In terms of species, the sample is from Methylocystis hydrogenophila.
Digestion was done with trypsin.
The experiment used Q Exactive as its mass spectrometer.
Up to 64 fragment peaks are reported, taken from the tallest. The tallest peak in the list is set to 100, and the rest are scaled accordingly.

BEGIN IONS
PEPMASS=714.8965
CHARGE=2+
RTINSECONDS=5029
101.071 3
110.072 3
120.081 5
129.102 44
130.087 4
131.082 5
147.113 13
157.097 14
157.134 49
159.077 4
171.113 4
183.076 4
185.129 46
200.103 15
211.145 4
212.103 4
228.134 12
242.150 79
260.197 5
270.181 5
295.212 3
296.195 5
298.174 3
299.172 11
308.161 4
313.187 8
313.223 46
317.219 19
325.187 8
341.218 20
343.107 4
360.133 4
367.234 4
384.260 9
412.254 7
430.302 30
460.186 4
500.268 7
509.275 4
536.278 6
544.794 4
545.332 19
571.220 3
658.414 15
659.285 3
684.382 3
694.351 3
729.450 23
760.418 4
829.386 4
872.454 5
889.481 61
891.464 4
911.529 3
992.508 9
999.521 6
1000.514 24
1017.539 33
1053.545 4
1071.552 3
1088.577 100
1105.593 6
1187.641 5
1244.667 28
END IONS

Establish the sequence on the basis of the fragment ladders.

For precursor m/z 714.8965 and charge 2+: neutral mass 1427.778 Da.

y ions in order from the C-terminus, measured from water plus a proton (19.018):
y1 147.113: +128.095 = K
y2 260.197: +113.084 = L/I
y3 317.219: +57.022 = G
y4 430.302: +113.083 = L/I
y5 545.332: +115.030 = D
y6 658.414: +113.082 = L/I
y7 729.450: +71.036 = A
y8 889.481: +160.031 = C(+57.02)
y9 1017.539: +128.058 = Q
y10 1088.577: +71.038 = A
y11 1187.641: +99.064 = V
y12 1244.667: +57.026 = G
Delta mass, final y ion to intact peptide (MH+): 184.12 = a gap, perhaps A + L/I

For the b series, read from the N-terminus and start from a proton (1.007):
b2 185.129: +184.122 = a gap, perhaps A + L/I
b3 242.150: +57.021 = G
b4 341.218: +99.068 = V
b5 412.254: +71.036 = A

Partial sequence: [184.122]GVAQC[Carbamidomethyl]ALDLGLK. Read L as L or I.

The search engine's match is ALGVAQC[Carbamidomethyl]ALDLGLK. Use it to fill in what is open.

184.122: AL, 184.121 by calculation
Peptide mass: 1427.781 Da (calculated).

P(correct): 0.99
Peak assignments:
147.113	y1
260.197	y2
317.219	y3
430.302	y4
545.332	y5
658.414	y6
729.450	y7
889.481	y8
1017.539	y9
509.275	y9 2+
1088.577	y10
544.794	y10 2+
1187.641	y11
1244.667	y12
185.129	b2
242.150	b3
341.218	b4
412.254	b5
129.102	y1-H2O
130.087	y1-NH3
872.454	y8-NH3
999.521	y9-H2O
1000.514	y9-NH3
500.268	y9-H2O 2+
1071.552	y10-NH3
536.278	y10-NH3 2+
157.134	a2
313.223	a4
384.260	a5
157.097	int(GV)
171.113	int(LG)
200.103	int(AQ)
228.134	int(GVA)
270.181	int(LGV)
299.172	int(VAQ)
360.133	int(AQC[Carbamidomethyl])
460.186	int(C[Carbamidomethyl]ALD)
101.071	Imm-Q